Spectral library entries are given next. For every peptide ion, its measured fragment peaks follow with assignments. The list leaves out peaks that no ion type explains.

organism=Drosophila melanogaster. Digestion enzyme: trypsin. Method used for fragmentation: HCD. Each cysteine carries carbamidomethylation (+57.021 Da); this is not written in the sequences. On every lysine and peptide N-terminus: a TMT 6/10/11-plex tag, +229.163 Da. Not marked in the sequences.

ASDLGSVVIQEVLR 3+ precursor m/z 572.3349
158.092 11 y1-NH3
175.119 50 y1
185.165 19 int(VI-CO)
213.160 9 int(VI)
229.119 9 int(DL)
230.114 11 int(QE-CO)
230.170 22 cleaved tag
242.150 21 int(IQ)
258.108 26 int(QE)
271.176 19 y2-NH3
288.203 11 y2
301.208 17 b1
339.166 15 int(QEV-H2O)
357.177 9 int(QEV)
371.193 9 int(IQE)
387.272 19 y3
388.239 6 b2
470.261 9 int(VIQE)
503.266 100 b3
516.315 18 y4
616.351 27 b4
627.345 16 y5-NH3
644.373 32 y5
673.373 45 b5
732.409 26 a6
742.394 52 b6-H2O
757.456 44 y6
760.405 42 b6
841.462 7 b7-H2O
856.527 21 y7
859.474 13 b7
Estimated confidence: very high